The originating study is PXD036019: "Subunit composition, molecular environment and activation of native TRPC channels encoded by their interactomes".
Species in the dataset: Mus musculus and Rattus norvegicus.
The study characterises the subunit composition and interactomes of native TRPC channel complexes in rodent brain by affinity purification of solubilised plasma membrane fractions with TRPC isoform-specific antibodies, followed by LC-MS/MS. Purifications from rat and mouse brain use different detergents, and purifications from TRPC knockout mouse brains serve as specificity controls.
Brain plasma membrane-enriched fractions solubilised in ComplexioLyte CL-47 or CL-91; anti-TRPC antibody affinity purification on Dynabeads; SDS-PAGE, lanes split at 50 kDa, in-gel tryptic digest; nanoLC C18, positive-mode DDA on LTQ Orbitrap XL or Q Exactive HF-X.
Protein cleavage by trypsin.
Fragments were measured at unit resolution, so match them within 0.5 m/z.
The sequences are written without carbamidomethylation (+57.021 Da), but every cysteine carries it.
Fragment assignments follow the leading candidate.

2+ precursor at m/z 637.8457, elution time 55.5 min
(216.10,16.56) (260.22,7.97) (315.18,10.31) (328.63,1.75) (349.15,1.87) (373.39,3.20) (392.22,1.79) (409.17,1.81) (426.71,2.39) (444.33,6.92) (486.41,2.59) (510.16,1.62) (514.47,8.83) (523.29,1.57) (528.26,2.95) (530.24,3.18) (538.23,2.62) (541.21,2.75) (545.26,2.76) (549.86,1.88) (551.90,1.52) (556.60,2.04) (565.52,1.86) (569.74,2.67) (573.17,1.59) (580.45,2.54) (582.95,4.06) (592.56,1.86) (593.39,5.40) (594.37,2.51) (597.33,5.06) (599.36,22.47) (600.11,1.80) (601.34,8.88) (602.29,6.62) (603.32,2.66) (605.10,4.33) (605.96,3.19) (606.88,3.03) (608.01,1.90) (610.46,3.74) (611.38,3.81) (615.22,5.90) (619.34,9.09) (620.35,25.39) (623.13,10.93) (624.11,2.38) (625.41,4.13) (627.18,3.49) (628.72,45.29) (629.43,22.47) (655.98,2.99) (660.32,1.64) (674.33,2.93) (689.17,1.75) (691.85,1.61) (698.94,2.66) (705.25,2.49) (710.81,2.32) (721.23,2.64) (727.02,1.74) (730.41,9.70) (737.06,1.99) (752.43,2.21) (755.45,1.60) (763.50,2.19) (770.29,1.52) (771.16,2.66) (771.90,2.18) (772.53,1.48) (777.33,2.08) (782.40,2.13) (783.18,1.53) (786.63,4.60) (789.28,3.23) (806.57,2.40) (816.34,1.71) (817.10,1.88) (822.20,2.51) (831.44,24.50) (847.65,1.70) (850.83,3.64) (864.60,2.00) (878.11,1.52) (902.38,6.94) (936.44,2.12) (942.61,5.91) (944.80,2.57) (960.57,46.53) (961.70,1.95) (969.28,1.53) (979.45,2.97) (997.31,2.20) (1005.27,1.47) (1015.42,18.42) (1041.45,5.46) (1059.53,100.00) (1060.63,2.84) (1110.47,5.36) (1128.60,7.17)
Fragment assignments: 260.22: y2+, 373.39: y3+, 486.41: y4+, 601.34: y5+, 730.41: y6+, 831.44: y7+, 960.57: y8+, 1059.53: y9+, 216.10: b2+, 315.18: b3+, 444.33: b4+, 545.26: b5+, 674.33: b6+, 789.28: b7+, 902.38: b8+, 1015.42: b9+, 1128.60: b10+, 528.26: b5-NH3+, 1110.47: b10-H2O+, 628.72: precursor-H2O++, 961.70: y8+ isotope, 1060.63: y9+ isotope
Interpretation: SQVETEDLILK
Probability: 99%
Monoisotopic mass: 1273.6765 Da
Precursor error: +0.2 ppm
Explained intensity: 54%
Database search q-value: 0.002